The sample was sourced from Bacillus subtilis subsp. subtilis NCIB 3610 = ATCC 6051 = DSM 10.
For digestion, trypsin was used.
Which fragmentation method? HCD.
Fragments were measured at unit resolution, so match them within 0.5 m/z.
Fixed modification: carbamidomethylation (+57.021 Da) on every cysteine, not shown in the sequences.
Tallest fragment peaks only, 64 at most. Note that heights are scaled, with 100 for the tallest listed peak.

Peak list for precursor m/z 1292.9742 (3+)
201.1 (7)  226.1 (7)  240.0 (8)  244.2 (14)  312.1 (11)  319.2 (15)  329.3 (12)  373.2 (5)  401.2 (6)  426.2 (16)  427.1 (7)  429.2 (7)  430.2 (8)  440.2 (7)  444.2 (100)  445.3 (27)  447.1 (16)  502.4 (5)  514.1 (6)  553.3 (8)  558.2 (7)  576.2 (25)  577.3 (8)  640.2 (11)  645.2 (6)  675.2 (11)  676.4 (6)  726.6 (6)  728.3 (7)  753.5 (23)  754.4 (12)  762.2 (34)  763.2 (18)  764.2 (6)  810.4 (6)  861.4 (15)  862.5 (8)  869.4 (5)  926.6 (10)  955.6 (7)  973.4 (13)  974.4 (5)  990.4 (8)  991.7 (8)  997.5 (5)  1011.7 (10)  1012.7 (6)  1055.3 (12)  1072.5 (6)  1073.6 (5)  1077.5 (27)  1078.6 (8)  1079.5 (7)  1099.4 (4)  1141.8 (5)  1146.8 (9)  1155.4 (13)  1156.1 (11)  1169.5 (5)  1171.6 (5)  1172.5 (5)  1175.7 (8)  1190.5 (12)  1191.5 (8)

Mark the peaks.
y3 (319.2), y4 (447.1), y5 (576.2), y6 (675.2), y7 (762.2), y8 (861.4), y9 (990.4), y10 (1077.5), y11 (1190.5), b2 (201.1), b4 (444.2), b6 (640.2), b7 (753.5), b8 (810.4), b9 (973.4), b10 (1072.5), b11 (1171.6), b17^2+ (926.6), b19^2+ (1011.7), b22^2+ (1155.4), y4-18 (429.2), y4-17 (430.2), y5-18 (558.2), b3-17 (312.1), b4-18 (426.2), b20^2+ or b10-17 (1055.3), b4 isotope (445.3), y5 isotope (577.3), b7 isotope (754.4), y7 isotope (763.2), y8 isotope (862.5), b9 isotope (974.4), b10 isotope (1073.6), y10 isotope (1078.6), y11 isotope (1191.5)

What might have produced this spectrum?
1. AEKDPVLGYVVEVEHADGLSTVYQSLSEVSVEQGDK	99%

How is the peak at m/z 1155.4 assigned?
Peak m/z 1155.4 -> b22^2+: the first 22 residues (AEKDPVLGYVVEVEHADGLSTV), charge 2+.

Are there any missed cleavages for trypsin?
Yes, 1; the enzyme did not cut after K3.

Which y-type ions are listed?
y3, y4, y5, y6, y7, y8, y9, y10 and y11.

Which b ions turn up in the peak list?
b2, b4, b6, b7, b8, b9, b10, b11, b17, b19 and b22.